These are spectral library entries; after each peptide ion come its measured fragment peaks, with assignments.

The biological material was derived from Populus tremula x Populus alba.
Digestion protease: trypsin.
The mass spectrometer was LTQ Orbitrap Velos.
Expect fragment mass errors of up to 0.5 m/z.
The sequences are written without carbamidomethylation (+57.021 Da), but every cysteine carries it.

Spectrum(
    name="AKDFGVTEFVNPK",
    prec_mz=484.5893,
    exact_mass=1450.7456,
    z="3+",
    peakList={244.16: (0.123, "y2"), 295.75: 0.067, 298.18: (0.110, "b3-NH3"), 302.90: (0.170, "y5^2+"), 337.28: 0.070, 346.56: 0.068, 351.13: (0.071, "b7-H2O^2+"), 358.30: (0.221, "y3"), 360.38: (0.191, "b7^2+"), 401.67: 0.151, 410.79: 0.127, 415.91: (0.308, "b8-H2O^2+"), 417.93: (1.000, "y7^2+"), 418.84: 0.165, 424.93: (0.480, "b8^2+"), 457.37: (0.624, "y4"), 466.27: 0.262, 467.05: (0.311, "y8^2+"), 472.58: 0.331, 475.38: 0.418, 476.44: 0.198, 534.04: 0.128, 548.05: (0.252, "b10^2+"), 554.57: 0.072, 571.45: 0.119, 604.36: (0.707, "y5"), 605.46: (0.312, "y5 M+1"), 612.00: 0.290, 618.36: (0.952, "b6"), 619.36: (0.202, "b6 M+1"), 627.42: 0.080, 669.54: 0.112, 670.53: 0.075, 690.60: 0.092, 715.51: 0.093, 719.52: (0.078, "b7"), 720.42: 0.086, 733.45: (0.174, "y6"), 734.47: (0.063, "y6 M+1"), 848.48: (0.083, "b8")}
)
Confidence: firm, 99%

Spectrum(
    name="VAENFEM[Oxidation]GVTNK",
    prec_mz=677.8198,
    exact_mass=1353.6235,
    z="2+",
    peakList={261.12: (0.213, "y2"), 362.28: (0.620, "y3"), 363.20: (0.139, "y3 M+1"), 516.38: 0.116, 518.44: (0.320, "y5"), 556.49: 0.154, 571.40: 0.176, 592.68: 0.387, 593.50: 0.248, 629.17: 1.000, 646.03: 0.704, 659.14: 0.761, 660.19: 0.658, 661.16: 0.381, 665.44: (0.418, "y6"), 668.08: 0.953, 669.22: 0.914, 777.48: (0.118, "y7-NH3"), 780.75: 0.115, 794.56: (0.570, "y7"), 795.49: (0.297, "y7 M+1"), 829.64: 0.166, 837.49: (0.184, "b7"), 891.73: 0.143, 904.20: 0.117, 914.67: 0.117, 941.60: (0.340, "y8"), 942.58: (0.253, "y8 M+1"), 957.58: 0.123, 959.48: 0.127, 965.55: (0.134, "a9"), 976.59: (0.172, "b9-NH3"), 993.52: (0.455, "b9"), 994.55: (0.304, "b9 M+1"), 995.57: 0.119, 1055.57: (0.530, "y9"), 1056.64: (0.302, "y9 M+1"), 1094.59: (0.119, "b10"), 1167.83: 0.112, 1184.69: (0.237, "y10")}
)
Confidence: firm, 99%

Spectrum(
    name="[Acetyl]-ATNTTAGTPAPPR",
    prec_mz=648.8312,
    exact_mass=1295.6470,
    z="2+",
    peakList={351.13: (0.022, "y3-H2O"), 369.18: (0.720, "y3"), 370.16: (0.062, "y3 M+1"), 409.13: 0.028, 430.11: (0.054, "b4"), 440.33: (0.026, "y4"), 509.27: 0.023, 513.22: (0.113, "b5-H2O"), 518.97: 0.028, 531.20: (0.045, "b5"), 537.33: (0.315, "y5"), 538.37: (0.050, "y5 M+1"), 563.85: 0.052, 584.18: (0.235, "b6-H2O"), 585.33: 0.061, 602.23: (0.065, "b6"), 630.02: 0.128, 631.06: 0.410, 632.04: 0.089, 638.47: (0.171, "y6"), 639.86: (1.000, "p-H2O^2+"), 677.36: (0.051, "y7-H2O"), 695.41: (0.247, "y7"), 696.47: (0.072, "y7 M+1"), 742.46: (0.044, "b8-H2O"), 749.64: 0.023, 760.35: (0.485, "b8"), 761.40: (0.052, "b8 M+1"), 766.50: (0.114, "y8"), 787.41: 0.026, 794.42: 0.029, 849.58: 0.028, 850.68: 0.023, 867.59: (0.079, "y9"), 886.45: 0.079, 887.63: 0.032, 910.43: (0.264, "b10-H2O"), 911.48: (0.119, "b10-H2O M+1"), 928.44: (0.281, "b10"), 929.48: (0.046, "b10 M+1")}
)
Confidence: firm, 99%

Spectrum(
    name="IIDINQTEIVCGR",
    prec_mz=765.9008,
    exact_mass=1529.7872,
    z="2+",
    peakList={342.13: (0.339, "b3"), 343.24: 0.142, 392.16: (0.719, "y3"), 427.39: (0.177, "a4"), 456.31: 0.178, 491.23: (0.617, "y4"), 492.21: (0.174, "y4 M+1"), 538.89: (0.151, "y9^2+"), 584.25: 0.116, 604.25: (0.491, "y5"), 605.46: 0.212, 644.08: (0.237, "y11-H2O^2+"), 680.75: 0.346, 683.13: 0.209, 705.12: 0.221, 721.00: 0.253, 729.22: 0.255, 730.05: 0.347, 730.90: 0.434, 733.38: (0.569, "y6"), 734.52: (0.202, "y6 M+1"), 834.49: (0.710, "y7"), 835.44: (0.212, "y7 M+1"), 927.57: (0.143, "b8"), 961.58: 0.127, 962.51: (0.361, "y8"), 963.48: (0.136, "y8 M+1"), 1026.58: 0.142, 1040.69: (0.138, "b9"), 1041.66: 0.167, 1059.55: (0.135, "y9-NH3"), 1076.61: (1.000, "y9"), 1077.67: (0.483, "y9 M+1"), 1090.81: 0.135, 1139.75: (0.244, "b10"), 1142.62: 0.140, 1190.66: 0.125, 1304.72: (0.547, "y11"), 1305.73: (0.308, "y11 M+1"), 1306.73: 0.132}
)
Confidence: firm, 99%